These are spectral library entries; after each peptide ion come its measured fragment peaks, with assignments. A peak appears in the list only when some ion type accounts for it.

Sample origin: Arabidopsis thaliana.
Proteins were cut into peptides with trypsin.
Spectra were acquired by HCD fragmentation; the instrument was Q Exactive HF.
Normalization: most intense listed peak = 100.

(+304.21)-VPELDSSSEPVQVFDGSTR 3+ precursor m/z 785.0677
101.072	6	Imm-Q
102.055	7	Imm-E
120.081	6	Imm-F
157.061	5	SS-H2O internal
169.134	26	PV-CO internal
175.072	5	SS internal
175.119	12	y1
197.129	12	PV internal
199.072	7	SE-H2O internal
199.108	4	PE-CO internal
200.140	3	VQ-CO internal
203.066	5	DS internal
217.082	4	SE internal
227.103	8	PE internal
228.135	6	VQ internal
229.119	8	LD internal
276.167	3	y2
305.215	9	tag ion
325.187	21	PVQ internal
376.288	15	a1
404.283	100	b1
420.220	50	y4
424.255	4	PVQV internal
455.214	20	PELD internal
535.247	9	y5
542.249	3	PELDS internal
630.379	54	b3
682.316	26	y6
743.463	14	b4
781.384	20	y7
858.490	16	b5
891.434	4	y8-H2O
892.417	8	y8-NH3
909.442	21	y8
927.512	3	b6-H2O
945.521	4	b6
1008.510	8	y9
1088.544	3	y10-NH3
1101.574	3	b8-H2O
1105.564	56	y10
1234.609	4	y11
1321.639	4	y12
Estimated probability: 99%

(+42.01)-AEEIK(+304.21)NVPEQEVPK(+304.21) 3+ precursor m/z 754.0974
101.071	2	Imm-Q
102.055	13	Imm-E
114.055	12	b1
197.128	2	VP internal
199.108	5	PE-CO internal
227.103	10	PE internal
240.098	4	EQ-H2O internal
241.082	7	EE-H2O internal
243.098	23	b2
258.109	8	EQ internal
259.093	18	EE internal
274.690	6	y2 2+
305.214	15	tag ion
326.171	2	VPE internal
355.161	16	PEQ internal
357.177	4	QEV internal
372.140	30	b3
451.320	15	y1
459.267	3	b5 2+
484.204	19	PEQE internal
485.221	4	b4
519.357	5	K(+304.21)N-CO internal
546.393	5	IK(+304.21) internal
547.351	19	K(+304.21)N internal
548.373	100	y2
565.822	5	b7 2+
583.271	4	PEQEV internal
646.420	5	K(+304.21)NV internal
647.442	9	y3
660.437	7	IK(+304.21)N internal
675.436	5	EIK(+304.21) internal
776.482	3	y4
789.477	2	EIK(+304.21)N internal
917.526	9	b5
1003.573	3	a6
1031.569	21	b6
1102.641	4	a7
1130.637	17	b7
Estimated probability: 99%